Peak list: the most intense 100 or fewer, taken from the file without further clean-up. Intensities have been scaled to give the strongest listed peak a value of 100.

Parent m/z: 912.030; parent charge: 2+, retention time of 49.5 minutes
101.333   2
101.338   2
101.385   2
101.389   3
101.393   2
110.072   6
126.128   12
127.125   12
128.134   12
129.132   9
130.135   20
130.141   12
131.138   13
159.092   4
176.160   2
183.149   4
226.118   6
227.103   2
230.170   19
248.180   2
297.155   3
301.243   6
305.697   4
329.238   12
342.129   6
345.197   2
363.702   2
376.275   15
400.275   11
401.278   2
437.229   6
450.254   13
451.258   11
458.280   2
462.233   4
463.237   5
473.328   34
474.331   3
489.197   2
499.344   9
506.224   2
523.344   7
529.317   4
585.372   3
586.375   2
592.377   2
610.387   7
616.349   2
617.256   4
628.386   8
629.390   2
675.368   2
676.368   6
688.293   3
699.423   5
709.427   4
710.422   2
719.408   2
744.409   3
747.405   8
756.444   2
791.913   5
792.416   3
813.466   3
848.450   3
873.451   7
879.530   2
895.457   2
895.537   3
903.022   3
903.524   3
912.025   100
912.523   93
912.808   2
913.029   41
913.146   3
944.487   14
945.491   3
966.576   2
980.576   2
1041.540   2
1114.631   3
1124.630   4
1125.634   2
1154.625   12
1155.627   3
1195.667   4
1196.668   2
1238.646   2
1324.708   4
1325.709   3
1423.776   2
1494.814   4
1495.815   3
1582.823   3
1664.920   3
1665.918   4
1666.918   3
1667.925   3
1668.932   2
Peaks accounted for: 376.275 -> y1, 523.344 -> y2, 709.427 -> y3, 879.530 -> y5, 980.576 -> y6, 1124.630 -> y8, 1195.667 -> y9, 1324.708 -> y10, 1423.776 -> y11, 1494.814 -> y12, 329.238 -> b1, 400.275 -> b2, 499.344 -> b3, 628.386 -> b4, 699.423 -> b5, 756.444 -> b6, 1114.631 -> b10, 301.243 -> a1, 903.022 -> precursor-H2O^2, 912.025 -> precursor^2, 159.092 -> immonium W, 230.170 -> whole tag, 126.128 -> tag reporter, 127.125 -> tag reporter, 128.134 -> tag reporter, 129.132 -> tag reporter, 130.135 -> tag reporter, 130.141 -> tag reporter, 131.138 -> tag reporter, 401.278 -> b2 isotope, 629.390 -> b4 isotope, 903.524 -> precursor-H2O^2 isotope, 912.523 -> precursor^2 isotope, 913.029 -> precursor^2 2nd isotope, 1125.634 -> y8 isotope, 1196.668 -> y9 isotope, 1325.709 -> y10 isotope, 1495.815 -> y12 isotope
Call: (tmt)-VAVEAGSTGLWFK(tmt)
How sure: very strong, 99%
Next best: none close
PTMs: a TMT 6/10/11-plex tag on the N-terminus and a TMT 6/10/11-plex tag on K13 | Chemical formula: C80[13C]8H137N17[15N]2O22 | Monoisotopic mass: 1822.0395 Da | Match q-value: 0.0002 | Organism: Oceanidesulfovibrio marinus | Neutral mass: 1822.045 Da | Stretches of unproven order: G9-L10
Looks chimeric with: (tmt)-DLASQEAPIPEDFQAWVHPK(tmt) (3+, m/z 912.82): 458.280 -> b2, 473.328 -> y2, 529.317 -> b3, 610.387 -> y3, 616.349 -> b4, 744.409 -> b5, 873.451 -> b6, 895.537 -> y5, 944.487 -> b7, 966.576 -> y6, 1041.540 -> b8, 1154.625 -> b9, 1582.823 -> y11

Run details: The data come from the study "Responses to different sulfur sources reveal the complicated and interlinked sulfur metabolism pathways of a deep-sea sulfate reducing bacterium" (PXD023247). Taxonomy: Oceanidesulfovibrio marinus. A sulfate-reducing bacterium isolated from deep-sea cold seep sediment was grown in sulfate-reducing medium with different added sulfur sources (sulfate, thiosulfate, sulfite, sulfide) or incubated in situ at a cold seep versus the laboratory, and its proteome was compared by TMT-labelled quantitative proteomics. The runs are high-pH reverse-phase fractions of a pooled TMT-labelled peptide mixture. Recorded for this sample: run type: fraction series; strain: CS1; material: cells. The digestion used trypsin. MS/MS on Q Exactive Plus, fragmentation by HCD.